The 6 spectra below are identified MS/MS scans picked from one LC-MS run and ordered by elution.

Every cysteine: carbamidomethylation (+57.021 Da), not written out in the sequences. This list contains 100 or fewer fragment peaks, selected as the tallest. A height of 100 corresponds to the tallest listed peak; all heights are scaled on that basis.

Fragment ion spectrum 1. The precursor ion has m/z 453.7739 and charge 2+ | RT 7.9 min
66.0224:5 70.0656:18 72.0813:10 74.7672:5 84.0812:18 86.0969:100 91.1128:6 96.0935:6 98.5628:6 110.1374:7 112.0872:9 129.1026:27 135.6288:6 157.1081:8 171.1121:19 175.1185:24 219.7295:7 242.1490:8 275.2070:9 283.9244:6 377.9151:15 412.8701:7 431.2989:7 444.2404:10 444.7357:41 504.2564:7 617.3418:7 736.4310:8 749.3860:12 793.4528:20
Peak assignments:
275.2070 y2 +KK
431.2989 y4 +GV
736.4310 y7 +AAY
793.4528 y8 +G
171.1121 b2 +IG
242.1490 b3 +A
129.1026 y1-H2O
72.0813 immonium V
84.0812 immonium K-NH3
86.0969 immonium L/I
Candidate: IGAAYGVKK (99%)
Molecular formula: C42H71N11O11; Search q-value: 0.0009

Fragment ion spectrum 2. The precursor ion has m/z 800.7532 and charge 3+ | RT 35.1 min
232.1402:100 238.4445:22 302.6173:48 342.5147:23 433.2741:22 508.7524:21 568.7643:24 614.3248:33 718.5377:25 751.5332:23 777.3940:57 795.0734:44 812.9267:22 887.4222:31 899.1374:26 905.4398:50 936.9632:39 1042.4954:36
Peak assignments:
232.1402 y2 +GR
614.3248 y6
777.3940 y7 +Y
905.4398 y8 +Q
1042.4954 y9 +H
887.4222 y15²⁺
936.9632 y16²⁺ +V
795.0734 precursor-NH3³⁺
Candidate: KGDKVVTLFNQQHQYGPIDGR (90%)
Molecular formula: C106H166N32O32; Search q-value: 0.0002

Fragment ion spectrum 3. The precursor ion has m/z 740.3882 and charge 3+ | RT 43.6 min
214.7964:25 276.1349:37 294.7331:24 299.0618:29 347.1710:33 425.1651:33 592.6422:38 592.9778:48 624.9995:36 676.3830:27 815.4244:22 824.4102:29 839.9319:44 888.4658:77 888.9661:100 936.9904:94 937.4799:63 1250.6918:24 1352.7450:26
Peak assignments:
676.3830 y12²⁺
839.9319 y15²⁺ +PDD
888.4658 y16²⁺ +P
936.9904 y17²⁺ +P
624.9995 y17³⁺
276.1349 b2 +QF
347.1710 b3 +A
425.1651 internal PPDD
888.9661 y16²⁺ M+1
Candidate: QFAPPPDDTPELQNARPVVK (90%)
Molecular formula: C99H155N27O31; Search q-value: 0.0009

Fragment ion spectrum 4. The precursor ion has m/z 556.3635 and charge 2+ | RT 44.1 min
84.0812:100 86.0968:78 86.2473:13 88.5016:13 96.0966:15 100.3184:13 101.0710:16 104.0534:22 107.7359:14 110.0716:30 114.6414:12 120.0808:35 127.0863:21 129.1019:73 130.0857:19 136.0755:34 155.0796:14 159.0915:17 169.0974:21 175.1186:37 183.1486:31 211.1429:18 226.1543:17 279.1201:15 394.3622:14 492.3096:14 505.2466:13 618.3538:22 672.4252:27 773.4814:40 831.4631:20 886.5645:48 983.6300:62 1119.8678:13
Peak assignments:
175.1186 y1 +R
672.4252 y6
773.4814 y7 +T
886.5645 y8 +L
983.6300 y9 +P
492.3096 y9²⁺
226.1543 b2 +KP
84.0812 immonium K-NH3
86.0968 immonium L/I
Candidate: KPLTGLLTLR (90%)
Molecular formula: C51H94N14O13; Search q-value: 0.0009

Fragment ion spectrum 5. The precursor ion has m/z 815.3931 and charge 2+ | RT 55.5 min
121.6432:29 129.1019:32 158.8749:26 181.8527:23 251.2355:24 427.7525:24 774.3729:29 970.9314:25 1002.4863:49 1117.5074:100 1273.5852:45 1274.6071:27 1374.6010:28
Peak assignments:
774.3729 y6
1002.4863 y8 +VE
1117.5074 y9 +D
1273.5852 y11 +GV
Candidate: LNEGVDVEFYTSTR (90%)
Molecular formula: C71H108N18O26; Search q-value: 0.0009

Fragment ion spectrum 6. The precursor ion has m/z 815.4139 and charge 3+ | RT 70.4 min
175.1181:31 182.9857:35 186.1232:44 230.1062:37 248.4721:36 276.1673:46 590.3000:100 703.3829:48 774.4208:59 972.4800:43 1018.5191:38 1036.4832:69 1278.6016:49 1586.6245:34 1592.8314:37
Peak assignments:
175.1181 y1 +R
276.1673 y2 +T
590.3000 y4 +QW
703.3829 y5 +I
774.4208 y6 +A
1036.4832 y8 +DM(ox)
1278.6016 y10 +EL
972.4800 y8-CH4SO
186.1232 internal GK
Candidate: EQGKPLNQASIELDM(ox)AIQWTR (90%)
Molecular formula: C105H170N30O35S; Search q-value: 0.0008

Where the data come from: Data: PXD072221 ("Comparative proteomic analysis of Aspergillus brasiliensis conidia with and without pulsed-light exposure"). organism=Aspergillus brasiliensis CBS 101740. Shotgun proteomics compared Aspergillus brasiliensis conidia exposed to a high-fluence pulsed-light treatment (xenon lamp) with untreated conidia, to assess molecular alterations such as oxidative damage. Four biological replicates per condition, label-free. Sample conditions: strain: CBS 101740; material: conidia; treatment: untreated control; dose: 0 J/cm2. The digesting enzyme was trypsin. These spectra were measured on Q Exactive HF.